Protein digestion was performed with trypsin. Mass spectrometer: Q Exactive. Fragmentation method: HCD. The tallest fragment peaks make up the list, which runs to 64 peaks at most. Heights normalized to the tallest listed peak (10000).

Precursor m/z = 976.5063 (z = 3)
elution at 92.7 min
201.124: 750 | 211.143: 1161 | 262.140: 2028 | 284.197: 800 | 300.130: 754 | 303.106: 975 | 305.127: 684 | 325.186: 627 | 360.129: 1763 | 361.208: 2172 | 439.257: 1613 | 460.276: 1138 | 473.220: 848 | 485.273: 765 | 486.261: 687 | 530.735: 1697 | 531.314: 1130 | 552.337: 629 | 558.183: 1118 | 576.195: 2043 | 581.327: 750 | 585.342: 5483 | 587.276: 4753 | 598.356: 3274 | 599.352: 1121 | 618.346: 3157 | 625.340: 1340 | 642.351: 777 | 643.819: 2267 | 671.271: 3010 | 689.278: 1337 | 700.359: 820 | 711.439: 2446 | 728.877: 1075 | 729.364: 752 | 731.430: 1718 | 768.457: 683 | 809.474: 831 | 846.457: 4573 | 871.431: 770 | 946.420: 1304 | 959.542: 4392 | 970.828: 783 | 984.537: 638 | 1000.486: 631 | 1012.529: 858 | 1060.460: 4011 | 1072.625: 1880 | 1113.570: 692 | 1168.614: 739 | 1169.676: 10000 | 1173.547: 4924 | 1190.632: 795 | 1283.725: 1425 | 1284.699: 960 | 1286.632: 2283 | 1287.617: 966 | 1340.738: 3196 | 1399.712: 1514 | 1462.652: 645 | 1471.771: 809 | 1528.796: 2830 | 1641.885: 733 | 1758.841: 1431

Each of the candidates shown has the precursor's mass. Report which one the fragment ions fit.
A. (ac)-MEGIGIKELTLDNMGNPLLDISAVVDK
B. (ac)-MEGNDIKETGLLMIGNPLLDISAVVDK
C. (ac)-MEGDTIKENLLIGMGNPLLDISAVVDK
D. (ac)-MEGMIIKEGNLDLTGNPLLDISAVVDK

C
Matched b and y fragment ions: 19 for A, 19 for B, 30 for C and 17 for D.

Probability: 99%
Peak assignments: 262.140: y2 +DK, 361.208: y3 +V, 460.276: y4 +V, 531.314: y5 +A, 618.346: y6 +S, 731.430: y7 +I, 846.457: y8 +D, 959.542: y9 +L, 1072.625: y10 +L, 1169.676: y11 +P, 585.342: y11^2, 1283.725: y12 +N, 1340.738: y13 +G, 1471.771: y14 +M, 1528.796: y15 +G, 1641.885: y16 +I, 1284.699: y24^2, 576.195: b5, 689.278: b6 +I, 946.420: b8 +KE, 1060.460: b9 +N, 530.735: b9^2, 1173.547: b10 +L, 587.276: b10^2, 1286.632: b11 +L, 643.819: b11^2, 1399.712: b12 +I, 700.359: b12^2, 728.877: b13^2 +G, 1758.841: b16 +MGN, 558.183: b5-18, 671.271: b6-18, 970.828: precursor-17^3, 201.124: int. IS, 211.143: int. PL, 284.197: int. LIG, 325.186: int. NPL, 439.257: int. PLLD, 485.273: int. IKEN, 552.337: int. PLLDI